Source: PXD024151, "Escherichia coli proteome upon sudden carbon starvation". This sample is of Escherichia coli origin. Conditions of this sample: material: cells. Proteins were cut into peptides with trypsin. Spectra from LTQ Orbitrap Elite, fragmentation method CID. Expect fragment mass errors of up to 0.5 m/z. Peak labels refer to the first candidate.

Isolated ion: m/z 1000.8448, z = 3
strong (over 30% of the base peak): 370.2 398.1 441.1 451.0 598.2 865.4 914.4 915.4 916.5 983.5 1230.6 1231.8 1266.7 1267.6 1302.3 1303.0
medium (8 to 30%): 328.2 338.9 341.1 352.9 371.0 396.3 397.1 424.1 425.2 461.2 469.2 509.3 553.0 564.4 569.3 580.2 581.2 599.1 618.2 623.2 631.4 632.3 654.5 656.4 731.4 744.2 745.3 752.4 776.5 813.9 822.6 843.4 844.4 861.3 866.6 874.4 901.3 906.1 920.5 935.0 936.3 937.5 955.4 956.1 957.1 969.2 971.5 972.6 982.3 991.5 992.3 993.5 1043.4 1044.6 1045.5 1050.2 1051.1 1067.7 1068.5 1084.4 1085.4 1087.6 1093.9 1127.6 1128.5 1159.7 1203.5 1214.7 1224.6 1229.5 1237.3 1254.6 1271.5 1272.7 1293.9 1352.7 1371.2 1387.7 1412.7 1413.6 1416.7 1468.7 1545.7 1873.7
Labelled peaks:
398.1  b5
451.0  b6-H2O or b10++
469.2  b6
564.4  y10++
580.2  b7-H2O
598.2  b7
618.2  y5
731.4  y6
843.4  y7-NH3
865.4  y15++
901.3  b10
937.5  b19++
955.4  y8-H2O
1093.9  y20++
1127.6  y10
1128.5  y10 isotope
1266.7  y23++
1271.5  b14
1302.3  y24++
1371.2  b27++
1873.7  b19
Shortlist: {"GGLGLAEDTSDAAISC[Carbamidomethyl]QQVGPIELSDRIK": 0.90}
PTMs: carbamidomethylation on C16 | Formula: C125H210N36O47S | Error: +8.5 ppm | Backbone bonds with an ion: 10 of 28 | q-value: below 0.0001 | Species: Escherichia coli | Measured neutral mass: 2999.513 Da | Residues whose order the peaks leave open: G1-L5, D8-T9, D11-I14, S15-V19, G20-E23, S25-R27, I28-K29